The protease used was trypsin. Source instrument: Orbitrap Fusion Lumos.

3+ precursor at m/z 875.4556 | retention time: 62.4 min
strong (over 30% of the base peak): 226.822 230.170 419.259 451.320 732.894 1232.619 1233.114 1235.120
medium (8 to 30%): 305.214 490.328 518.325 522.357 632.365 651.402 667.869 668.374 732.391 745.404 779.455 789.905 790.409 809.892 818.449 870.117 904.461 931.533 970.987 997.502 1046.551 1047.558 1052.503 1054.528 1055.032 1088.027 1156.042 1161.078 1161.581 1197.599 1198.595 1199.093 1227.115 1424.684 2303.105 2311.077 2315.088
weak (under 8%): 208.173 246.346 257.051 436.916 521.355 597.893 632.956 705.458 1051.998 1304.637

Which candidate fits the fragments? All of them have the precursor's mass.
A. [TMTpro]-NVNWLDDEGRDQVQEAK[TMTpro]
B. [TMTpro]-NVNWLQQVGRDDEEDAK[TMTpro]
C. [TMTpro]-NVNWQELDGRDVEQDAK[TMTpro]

Candidate A. b and y ion matches: 16 for A, 8 for B and 7 for C.

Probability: 0.99
Fragment ions: whole tag = 305.214; b1 = 419.259; y1 = 451.320; a2 = 490.328; b2 = 518.325; y2 = 522.357; b3 = 632.365; y3 = 651.402; y9++ = 667.869; y9++ isotope = 668.374; y10++ = 732.391; y10++ isotope = 732.894; y4 = 779.455; y11++ = 789.905; y11++ isotope = 790.409; b11++ = 809.892; b4 = 818.449; b5 = 931.533; b6 = 1046.551; b6 isotope = 1047.558; b15++ = 1051.998; b7 = 1161.581